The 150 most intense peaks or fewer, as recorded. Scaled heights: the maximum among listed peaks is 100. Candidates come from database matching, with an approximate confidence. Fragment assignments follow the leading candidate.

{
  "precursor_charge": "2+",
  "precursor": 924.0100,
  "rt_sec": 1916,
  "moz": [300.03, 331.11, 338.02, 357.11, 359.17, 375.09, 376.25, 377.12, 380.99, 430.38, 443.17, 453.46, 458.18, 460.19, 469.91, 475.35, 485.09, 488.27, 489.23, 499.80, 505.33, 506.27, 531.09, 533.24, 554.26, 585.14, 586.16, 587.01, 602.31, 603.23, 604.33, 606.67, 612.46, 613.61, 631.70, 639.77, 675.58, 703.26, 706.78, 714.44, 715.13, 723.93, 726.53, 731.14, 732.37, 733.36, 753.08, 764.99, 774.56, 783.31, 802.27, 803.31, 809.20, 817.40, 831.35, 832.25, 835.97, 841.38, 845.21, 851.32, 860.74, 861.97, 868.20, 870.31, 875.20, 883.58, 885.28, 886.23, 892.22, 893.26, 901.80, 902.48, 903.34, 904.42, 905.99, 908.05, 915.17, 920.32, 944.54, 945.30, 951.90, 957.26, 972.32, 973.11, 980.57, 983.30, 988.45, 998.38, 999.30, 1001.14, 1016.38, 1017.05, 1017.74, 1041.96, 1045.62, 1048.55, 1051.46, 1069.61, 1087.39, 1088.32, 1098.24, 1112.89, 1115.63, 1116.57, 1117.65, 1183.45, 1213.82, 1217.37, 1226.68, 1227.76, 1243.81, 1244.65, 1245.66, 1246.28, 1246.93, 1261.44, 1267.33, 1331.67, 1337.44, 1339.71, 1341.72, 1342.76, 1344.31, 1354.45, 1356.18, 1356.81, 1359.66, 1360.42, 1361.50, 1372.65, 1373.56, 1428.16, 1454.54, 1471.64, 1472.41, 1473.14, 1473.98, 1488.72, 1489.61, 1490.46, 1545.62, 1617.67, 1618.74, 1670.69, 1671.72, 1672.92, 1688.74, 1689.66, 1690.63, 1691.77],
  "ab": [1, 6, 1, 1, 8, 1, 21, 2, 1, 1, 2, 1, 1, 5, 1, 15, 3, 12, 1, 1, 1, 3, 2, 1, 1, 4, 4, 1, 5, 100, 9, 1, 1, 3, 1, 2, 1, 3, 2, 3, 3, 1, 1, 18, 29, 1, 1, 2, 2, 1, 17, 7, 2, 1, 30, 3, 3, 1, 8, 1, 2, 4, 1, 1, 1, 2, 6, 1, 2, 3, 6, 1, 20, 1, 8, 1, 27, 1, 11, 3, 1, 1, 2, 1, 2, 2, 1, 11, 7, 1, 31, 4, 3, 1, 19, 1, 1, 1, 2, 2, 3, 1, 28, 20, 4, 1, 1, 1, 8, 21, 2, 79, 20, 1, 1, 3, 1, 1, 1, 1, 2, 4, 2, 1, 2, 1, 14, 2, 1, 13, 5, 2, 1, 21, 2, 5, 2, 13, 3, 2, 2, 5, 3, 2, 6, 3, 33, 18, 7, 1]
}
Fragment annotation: 331.11 a1, 359.17 b1, 376.25 y1, 377.12 y1 isotope, 460.19 a2, 475.35 y2, 488.27 b2, 489.23 b2 isotope, 585.14 b3-H2O, 603.23 b3 or y3, 703.26 a4, 714.44 y4-H2O, 731.14 b4, 732.37 y4, 733.36 y4 isotope, 802.27 b5, 803.31 b5 isotope, 831.35 y5, 832.25 y5 isotope, 885.28 b6-H2O, 886.23 b6-H2O isotope, 903.34 b6, 904.42 b6 isotope, 915.17 p-H2O²⁺, 944.54 y6, 998.38 b7-H2O, 999.30 b7-H2O isotope, 1016.38 b7, 1045.62 y7, 1115.63 b8, 1116.57 y8, 1117.65 y8 isotope, 1244.65 y9, 1245.66 y9 isotope, 1342.76 y10-NH3, 1359.66 y10, 1372.65 b10, 1373.56 b10 isotope, 1471.64 b11, 1488.72 y11, 1489.61 y11 isotope
Hits:
- (tmt)-EEDQATLVEQVK(tmt) (firm)
Modifications: a TMT 6/10/11-plex tag on the N-terminus and a TMT 6/10/11-plex tag on K12
Formula: C74[13C]8H137N17[15N]2O28
Cleavages seen: 10 of 11
Residues the ladder does not order: E9-Q10

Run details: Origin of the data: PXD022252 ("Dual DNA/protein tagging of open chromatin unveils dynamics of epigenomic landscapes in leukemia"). The sample under study is from Homo sapiens. Recorded for this sample: material: nuclear lysate; extract: streptavidin enrichment of biotin-tagged chromatin proteins. Proteins were digested with trypsin. Spectra were recorded on LTQ Orbitrap using CID fragmentation. Fragment m/z values are accurate only to about 0.5.